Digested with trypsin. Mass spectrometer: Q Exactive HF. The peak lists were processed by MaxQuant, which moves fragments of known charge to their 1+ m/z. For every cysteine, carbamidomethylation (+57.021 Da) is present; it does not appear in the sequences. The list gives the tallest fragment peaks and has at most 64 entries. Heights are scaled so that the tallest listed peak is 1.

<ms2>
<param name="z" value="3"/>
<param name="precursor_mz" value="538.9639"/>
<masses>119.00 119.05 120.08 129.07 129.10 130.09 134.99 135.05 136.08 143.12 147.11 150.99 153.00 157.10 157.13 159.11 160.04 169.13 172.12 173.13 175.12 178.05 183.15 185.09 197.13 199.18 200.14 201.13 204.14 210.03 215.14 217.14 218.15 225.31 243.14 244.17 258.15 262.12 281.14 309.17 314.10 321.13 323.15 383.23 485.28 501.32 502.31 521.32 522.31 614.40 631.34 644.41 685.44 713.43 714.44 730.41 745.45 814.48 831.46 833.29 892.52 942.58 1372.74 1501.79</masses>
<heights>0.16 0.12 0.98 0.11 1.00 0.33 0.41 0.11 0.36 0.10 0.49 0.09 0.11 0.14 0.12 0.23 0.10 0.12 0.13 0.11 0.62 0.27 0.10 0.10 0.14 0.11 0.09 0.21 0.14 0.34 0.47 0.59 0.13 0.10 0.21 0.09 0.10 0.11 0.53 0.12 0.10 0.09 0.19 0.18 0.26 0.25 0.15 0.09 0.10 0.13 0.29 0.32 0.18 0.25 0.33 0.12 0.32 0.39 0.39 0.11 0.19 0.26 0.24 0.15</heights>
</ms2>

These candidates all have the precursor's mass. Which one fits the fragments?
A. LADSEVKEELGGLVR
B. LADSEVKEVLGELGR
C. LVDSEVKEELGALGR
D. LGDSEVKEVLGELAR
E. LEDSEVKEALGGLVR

Choice E, LEDSEVKEALGGLVR. How many b and y ions match? 4 for A, 2 for B, 2 for C, 2 for D and 10 for E.

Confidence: secure
Fragment annotation:
175.12  y1
501.32  y5
614.40  y6
685.44  y7
814.48  y8
942.58  y9
521.32  y10++
1372.74  y13
1501.79  y14
243.14  b2
215.14  a2